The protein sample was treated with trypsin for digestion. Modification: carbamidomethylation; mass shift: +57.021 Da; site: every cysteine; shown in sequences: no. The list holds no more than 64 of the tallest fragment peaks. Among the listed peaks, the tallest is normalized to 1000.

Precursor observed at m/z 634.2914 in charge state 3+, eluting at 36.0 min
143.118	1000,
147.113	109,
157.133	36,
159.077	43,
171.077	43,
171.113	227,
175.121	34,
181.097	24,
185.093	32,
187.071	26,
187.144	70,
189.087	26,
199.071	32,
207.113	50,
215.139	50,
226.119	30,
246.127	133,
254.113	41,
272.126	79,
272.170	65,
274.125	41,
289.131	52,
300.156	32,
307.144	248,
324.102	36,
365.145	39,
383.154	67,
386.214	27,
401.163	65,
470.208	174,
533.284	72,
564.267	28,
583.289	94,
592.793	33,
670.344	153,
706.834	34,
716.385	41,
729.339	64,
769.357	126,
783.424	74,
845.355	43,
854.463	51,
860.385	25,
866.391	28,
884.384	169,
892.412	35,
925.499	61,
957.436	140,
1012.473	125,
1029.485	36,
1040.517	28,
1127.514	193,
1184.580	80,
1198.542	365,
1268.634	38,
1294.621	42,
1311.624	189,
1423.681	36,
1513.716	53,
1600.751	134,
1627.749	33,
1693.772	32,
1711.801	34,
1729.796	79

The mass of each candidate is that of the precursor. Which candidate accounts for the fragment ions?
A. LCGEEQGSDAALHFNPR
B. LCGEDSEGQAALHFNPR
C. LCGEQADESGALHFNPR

Candidate A. Series b and y, matched ions: 13 for A, 10 for B and 9 for C.

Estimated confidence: firm
Peak annotations: y5 = 670.34, a2 = 246.13, y11 = 1184.58, y6 = 783.42, y4 = 533.28, y2 = 272.17, y8 = 925.50, y7 = 854.46, y12-H2O = 1294.62, b2 = 274.13, y13-H2O = 1423.68, y1 = 175.12, y11++ = 592.79, y15 = 1627.75, y9 = 1040.52, y3 = 386.21